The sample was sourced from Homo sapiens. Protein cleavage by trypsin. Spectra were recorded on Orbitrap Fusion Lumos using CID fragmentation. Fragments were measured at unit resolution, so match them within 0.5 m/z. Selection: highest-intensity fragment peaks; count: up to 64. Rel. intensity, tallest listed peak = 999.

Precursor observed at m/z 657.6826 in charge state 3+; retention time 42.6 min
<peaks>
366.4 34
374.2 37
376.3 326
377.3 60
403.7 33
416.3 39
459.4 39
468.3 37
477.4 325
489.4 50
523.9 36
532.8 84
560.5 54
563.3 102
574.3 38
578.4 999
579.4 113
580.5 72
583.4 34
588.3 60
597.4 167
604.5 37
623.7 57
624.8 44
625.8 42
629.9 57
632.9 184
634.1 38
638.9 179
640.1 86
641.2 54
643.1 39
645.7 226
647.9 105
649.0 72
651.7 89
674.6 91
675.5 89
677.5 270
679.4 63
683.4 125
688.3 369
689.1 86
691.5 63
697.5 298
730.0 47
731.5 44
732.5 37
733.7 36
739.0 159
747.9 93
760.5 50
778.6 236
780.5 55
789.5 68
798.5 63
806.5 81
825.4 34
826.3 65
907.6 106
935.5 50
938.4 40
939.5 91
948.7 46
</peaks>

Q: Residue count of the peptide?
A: 13 residues in total.

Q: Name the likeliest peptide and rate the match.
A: GEFK[TMT6plex]DEEETVTTK[TMT6plex] (confidence 0.99)

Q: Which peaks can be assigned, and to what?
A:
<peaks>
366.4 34 none
374.2 37 none
376.3 326 y1
377.3 60 y1+i
403.7 33 none
416.3 39 none
459.4 39 none
468.3 37 b6^2
477.4 325 y2
489.4 50 none
523.9 36 none
532.8 84 b7^2
560.5 54 y3-H2O
563.3 102 none
574.3 38 none
578.4 999 y3
579.4 113 y3+i
580.5 72 none
583.4 34 y8^2
588.3 60 none
597.4 167 b8^2
604.5 37 none
623.7 57 none
624.8 44 none
625.8 42 none
629.9 57 none
632.9 184 none
634.1 38 none
638.9 179 b9-H2O^2 or y12^3
640.1 86 none
641.2 54 none
643.1 39 none
645.7 226 none
647.9 105 b9^2
649.0 72 none
651.7 89 p-H2O^3
674.6 91 none
675.5 89 none
677.5 270 y4
679.4 63 none
683.4 125 none
688.3 369 b10-H2O^2
689.1 86 none
691.5 63 b4
697.5 298 b10^2
730.0 47 none
731.5 44 none
732.5 37 none
733.7 36 none
739.0 159 b11-H2O^2
747.9 93 b11^2
760.5 50 y5-H2O
778.6 236 y5
780.5 55 none
789.5 68 none
798.5 63 b12^2
806.5 81 b5
825.4 34 none
826.3 65 none
907.6 106 y6
935.5 50 b6
938.4 40 none
939.5 91 none
948.7 46 none
</peaks>

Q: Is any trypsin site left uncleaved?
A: 1 in total, after K4.

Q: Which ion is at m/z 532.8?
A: Assignment for m/z 532.8: b7^2, i.e. the first 7 residues (GEFKDEE), charge 2+.

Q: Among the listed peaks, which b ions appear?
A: b4, b5, b6, b7, b8, b9, b10, b11 and b12.

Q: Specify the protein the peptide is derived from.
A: Clathrin interactor 1 (CLINT1, Q14677), residues 248 to 260.